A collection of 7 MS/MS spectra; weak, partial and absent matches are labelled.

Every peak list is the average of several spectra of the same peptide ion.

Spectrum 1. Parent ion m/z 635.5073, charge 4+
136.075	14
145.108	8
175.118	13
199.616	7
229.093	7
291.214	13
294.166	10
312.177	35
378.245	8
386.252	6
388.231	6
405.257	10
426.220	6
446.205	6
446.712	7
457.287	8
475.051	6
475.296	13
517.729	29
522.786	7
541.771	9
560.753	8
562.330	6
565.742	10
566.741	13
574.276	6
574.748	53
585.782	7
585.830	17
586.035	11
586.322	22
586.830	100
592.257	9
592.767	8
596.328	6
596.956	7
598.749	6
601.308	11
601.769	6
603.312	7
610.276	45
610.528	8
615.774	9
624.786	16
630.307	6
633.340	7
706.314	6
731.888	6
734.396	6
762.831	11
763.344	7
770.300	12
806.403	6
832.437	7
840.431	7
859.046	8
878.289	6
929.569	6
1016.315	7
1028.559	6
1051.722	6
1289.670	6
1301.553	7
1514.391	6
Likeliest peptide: [+144.1021]-SGHENNHNNVYNFC[+57.0215]NS[+79.9663]DHR, good
Monoisotopic mass: 2538.0002 Da; Matched intensity: 29%
Explained peaks: 136.075: Y immonium; 145.108: intact tag; 175.118: y1+; 294.166: y2-H2O+; 312.177: y2+; 426.220: b3+; 517.729: b8++; 565.742: b9-H2O++; 574.748: b9++; 615.774: b10-NH3++; 762.831: b12++; 763.344: b12++ 13C; 770.300: y6-H3PO4+

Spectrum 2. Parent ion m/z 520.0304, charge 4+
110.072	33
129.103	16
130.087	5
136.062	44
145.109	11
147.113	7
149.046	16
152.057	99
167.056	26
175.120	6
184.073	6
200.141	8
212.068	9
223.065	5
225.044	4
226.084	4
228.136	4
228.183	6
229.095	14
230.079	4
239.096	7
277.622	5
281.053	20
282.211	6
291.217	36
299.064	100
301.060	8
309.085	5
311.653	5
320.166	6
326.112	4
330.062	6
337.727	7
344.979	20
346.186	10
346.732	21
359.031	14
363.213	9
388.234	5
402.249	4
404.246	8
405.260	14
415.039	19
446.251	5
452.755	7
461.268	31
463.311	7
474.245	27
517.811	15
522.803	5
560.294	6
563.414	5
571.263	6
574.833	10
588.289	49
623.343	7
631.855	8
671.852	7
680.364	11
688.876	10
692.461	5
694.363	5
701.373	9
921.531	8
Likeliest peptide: [+144.1021]-SNQNINNNINDEK[+144.1021]K[+144.1021], firm
Monoisotopic mass: 2076.0925 Da; Matched intensity: 35%
Explained peaks: 145.109: intact tag; 282.211: y2++; 291.217: y1+; 337.727: y3-H2O++; 346.186: b2+; 346.732: y3++; 404.246: y4++; 446.251: a3+; 452.755: y5-NH3++; 461.268: y5++; 474.245: b3+; 517.811: y6++; 560.294: a4+; 563.414: y2+; 571.263: b4-NH3+; 574.833: y7++; 588.289: b4+; 623.343: y8-NH3++; 631.855: y8++; 680.364: y9-NH3++; 688.876: y9++; 692.461: y3+; 701.373: b5+; 921.531: y5+

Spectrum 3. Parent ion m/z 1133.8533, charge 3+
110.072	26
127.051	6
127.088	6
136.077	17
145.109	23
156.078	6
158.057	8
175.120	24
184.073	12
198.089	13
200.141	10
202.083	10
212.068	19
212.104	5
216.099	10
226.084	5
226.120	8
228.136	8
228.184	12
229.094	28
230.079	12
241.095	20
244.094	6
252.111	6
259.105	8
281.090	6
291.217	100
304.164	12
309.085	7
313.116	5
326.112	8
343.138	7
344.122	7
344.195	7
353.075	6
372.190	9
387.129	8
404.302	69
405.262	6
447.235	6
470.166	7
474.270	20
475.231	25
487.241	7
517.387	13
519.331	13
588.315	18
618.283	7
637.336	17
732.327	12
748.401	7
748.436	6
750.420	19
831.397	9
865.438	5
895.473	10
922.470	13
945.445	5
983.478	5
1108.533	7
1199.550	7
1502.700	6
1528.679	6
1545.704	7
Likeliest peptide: [+144.1021]-SNELYNNSLNNSNNINNHSEFYNNGVNR, tentative
Explained peaks: 110.072: H immonium; 136.077: Y immonium; 145.109: intact tag; 175.120: y1+; 447.235: a3+; 475.231: b3+; 588.315: b4+; 983.478: y8+; 1199.550: y10+

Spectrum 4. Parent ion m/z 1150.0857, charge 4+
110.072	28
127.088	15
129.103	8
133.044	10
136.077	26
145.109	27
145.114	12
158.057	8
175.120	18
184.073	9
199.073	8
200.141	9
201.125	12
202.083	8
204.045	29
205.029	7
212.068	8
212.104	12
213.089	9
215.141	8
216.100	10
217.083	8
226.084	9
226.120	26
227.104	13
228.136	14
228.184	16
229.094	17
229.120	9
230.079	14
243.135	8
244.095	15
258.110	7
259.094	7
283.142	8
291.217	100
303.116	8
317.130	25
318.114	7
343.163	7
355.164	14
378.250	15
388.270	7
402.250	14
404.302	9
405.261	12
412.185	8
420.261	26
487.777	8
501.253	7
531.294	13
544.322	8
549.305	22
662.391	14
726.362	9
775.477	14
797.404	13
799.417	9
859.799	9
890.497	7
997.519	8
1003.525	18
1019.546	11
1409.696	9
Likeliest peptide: [+144.1021]-QNNIK[+144.1021]DSTQEK[+144.1021]EDNIK[+144.1021]DSTQDIEDNVEDLIEEK[+144.1021], good
Monoisotopic mass: 4596.3135 Da; Matched intensity: 33%
Explained peaks: 145.109: intact tag; 291.217: y1+; 343.163: internal DNI; 402.250: y2-H2O+; 420.261: y2+; 501.253: b3+; 531.294: y3-H2O+; 549.305: y3+; 662.391: y4+; 775.477: y5+; 859.799: b17+++; 890.497: y6+; 1003.525: b21+++; 1019.546: y7+

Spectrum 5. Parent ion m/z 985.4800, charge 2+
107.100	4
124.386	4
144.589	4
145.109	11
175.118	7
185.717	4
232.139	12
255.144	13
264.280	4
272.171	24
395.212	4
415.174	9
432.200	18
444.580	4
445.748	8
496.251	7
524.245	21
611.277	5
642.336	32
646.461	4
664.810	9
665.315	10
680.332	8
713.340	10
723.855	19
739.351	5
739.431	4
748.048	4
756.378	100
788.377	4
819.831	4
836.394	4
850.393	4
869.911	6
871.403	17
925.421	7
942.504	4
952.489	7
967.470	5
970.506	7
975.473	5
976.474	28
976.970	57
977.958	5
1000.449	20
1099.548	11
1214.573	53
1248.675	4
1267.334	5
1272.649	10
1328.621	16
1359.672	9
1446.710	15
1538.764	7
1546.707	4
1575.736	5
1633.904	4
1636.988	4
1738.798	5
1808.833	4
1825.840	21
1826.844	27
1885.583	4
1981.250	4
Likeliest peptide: [+144.1021]-SYESSK[+144.1021]EDNPIC[+57.0215]PR, firm
Monoisotopic mass: 1968.9455 Da; Matched intensity: 79%
Explained peaks: 145.109: intact tag; 175.118: y1+; 232.139: b1+; 255.144: y2-NH3+; 272.171: y2+; 415.174: y3-NH3+; 432.200: y3+; 496.251: a3+; 524.245: b3+; 611.277: b4+; 642.336: y5+; 664.810: b9++; 665.315: b9++ 13C; 680.332: y10++; 713.340: b10++; 723.855: y11++; 739.351: y6-NH3+; 756.378: y6+; 788.377: y12++; 869.911: y13++; 871.403: y7+; 942.504: a6+; 952.489: b6-H2O+; 970.506: b6+; 976.474: precursor-H2O++; 976.970: precursor-NH3++; 1000.449: y8+; 1099.548: b7+; 1214.573: b8+; 1272.649: y9+; 1328.621: b9+; 1359.672: y10+; 1446.710: y11+; 1538.764: b11+; 1575.736: y12+; 1738.798: y13+

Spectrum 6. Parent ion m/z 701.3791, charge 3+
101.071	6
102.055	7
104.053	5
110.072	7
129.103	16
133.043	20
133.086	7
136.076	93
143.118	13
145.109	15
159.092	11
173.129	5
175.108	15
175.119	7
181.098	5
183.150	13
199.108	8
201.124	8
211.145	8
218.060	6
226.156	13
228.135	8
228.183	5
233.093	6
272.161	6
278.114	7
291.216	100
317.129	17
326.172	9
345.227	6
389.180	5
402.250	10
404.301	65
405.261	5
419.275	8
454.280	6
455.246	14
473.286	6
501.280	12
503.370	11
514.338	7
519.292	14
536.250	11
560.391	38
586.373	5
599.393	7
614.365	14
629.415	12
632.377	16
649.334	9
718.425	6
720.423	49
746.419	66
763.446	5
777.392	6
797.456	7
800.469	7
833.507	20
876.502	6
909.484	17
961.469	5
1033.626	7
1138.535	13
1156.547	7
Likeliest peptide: [+144.1021]-SLSSLNYC[+57.0215]SLLC[+57.0215]GVIK[+144.1021], firm
Monoisotopic mass: 2101.1155 Da; Matched intensity: 67%
Explained peaks: 133.043: C(cam) immonium; 136.076: Y immonium; 145.109: intact tag; 173.129: internal LS-CO; 201.124: internal LS; 218.060: internal C[+57.0215]G; 228.135: internal LN; 278.114: internal NY; 291.216: y1+; 317.129: internal C[+57.0215]GV; 345.227: b2+; 404.301: y2+; 501.280: b4-H2O+; 503.370: y3+; 519.292: b4+; 560.391: y4+; 614.365: b5-H2O+; 632.377: b5+; 718.425: a6+; 720.423: y5+; 746.419: b6+; 833.507: y6+; 909.484: b7+; 1033.626: y8+; 1138.535: b9-H2O+; 1156.547: b9+

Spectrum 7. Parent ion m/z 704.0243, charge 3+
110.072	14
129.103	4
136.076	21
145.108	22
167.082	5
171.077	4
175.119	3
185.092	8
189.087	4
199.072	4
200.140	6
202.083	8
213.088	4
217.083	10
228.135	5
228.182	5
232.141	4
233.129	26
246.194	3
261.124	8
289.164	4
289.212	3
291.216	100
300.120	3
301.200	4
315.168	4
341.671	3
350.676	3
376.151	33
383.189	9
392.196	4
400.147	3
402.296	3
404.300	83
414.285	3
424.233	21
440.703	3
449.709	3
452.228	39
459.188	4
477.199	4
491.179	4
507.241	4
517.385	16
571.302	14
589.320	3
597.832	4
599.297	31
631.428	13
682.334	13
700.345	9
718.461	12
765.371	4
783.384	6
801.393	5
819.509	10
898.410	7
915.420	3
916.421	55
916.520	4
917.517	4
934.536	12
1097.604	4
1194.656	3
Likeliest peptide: [+144.1021]-SGYFTTDPYDTSNIIK[+144.1021], firm
Monoisotopic mass: 2109.0510 Da; Matched intensity: 87%
Explained peaks: 136.076: Y immonium; 145.108: intact tag; 171.077: internal TS-H2O; 185.092: internal DP-CO; 189.087: internal TS; 199.072: internal TD-H2O; 200.140: internal NI-CO; 202.083: internal SN; 213.088: internal DP; 217.083: internal TD; 228.135: internal NI; 232.141: b1+; 233.129: internal PY-CO; 261.124: internal PY; 289.164: b2+; 291.216: y1+; 315.168: internal SNI; 376.151: internal DPY; 404.300: y2+; 424.233: a3+; 452.228: b3+; 477.199: internal TDPY; 491.179: internal DPYD; 517.385: y3+; 571.302: a4+; 589.320: y9-NH3++; 597.832: y9++; 599.297: b4+; 631.428: y4+; 682.334: b5-H2O+; 700.345: b5+; 718.461: y5+; 783.384: b6-H2O+; 801.393: b6+; 819.509: y6+; 898.410: b7-H2O+; 916.421: b7+; 916.520: y7-H2O+; 917.517: y7-NH3+; 934.536: y7+; 1097.604: y8+; 1194.656: y9+

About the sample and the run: The sample was taken from Plasmodium falciparum. The method of fragmentation was HCD.